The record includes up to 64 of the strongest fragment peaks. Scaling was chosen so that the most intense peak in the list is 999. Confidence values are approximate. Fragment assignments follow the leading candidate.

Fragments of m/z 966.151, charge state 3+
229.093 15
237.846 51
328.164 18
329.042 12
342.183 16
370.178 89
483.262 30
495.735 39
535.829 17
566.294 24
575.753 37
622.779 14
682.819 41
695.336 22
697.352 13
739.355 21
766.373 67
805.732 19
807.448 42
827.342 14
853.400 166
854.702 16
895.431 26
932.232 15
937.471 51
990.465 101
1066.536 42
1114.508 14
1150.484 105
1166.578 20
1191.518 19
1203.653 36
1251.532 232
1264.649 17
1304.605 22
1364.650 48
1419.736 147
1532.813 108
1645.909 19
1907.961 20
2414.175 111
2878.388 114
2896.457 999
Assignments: 566.294 [y4] | 695.336 [y5] | 766.373 [y6] | 853.400 [y7] | 990.465 [y8] | 495.735 [y8^2] | 1150.484 [y9] | 575.753 [y9^2] | 1251.532 [y10] | 1364.650 [y11] | 682.819 [y11^2] | 739.355 [y12^2] | 2414.175 [y21] | 370.178 [b3] | 483.262 [b4] | 807.448 [b7] | 1203.653 [b11] | 1419.736 [b13] | 1532.813 [b14] | 1645.909 [b15] | 342.183 [a3]
Possible identities:
  C[+39.9949]LILPARPALDSELLTC[+57.0215]HSAEYVER (prob. 70%)

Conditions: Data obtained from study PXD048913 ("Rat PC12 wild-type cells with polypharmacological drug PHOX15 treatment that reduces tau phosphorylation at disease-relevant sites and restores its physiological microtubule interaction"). The sample material stems from Rattus norvegicus. The study tests whether the 2-phenyloxazole compound PHOX15, which inhibits tau aggregation and the tau kinases GSK3β and Cdk5, changes protein levels and phosphorylation in neuronal cells. Neuronally differentiated rat PC12 cells were treated with PHOX15 or DMSO carrier and analysed by label-free proteomics and TiO2-enriched phosphoproteomics. The digesting enzyme was trypsin. Instrument | Q Exactive.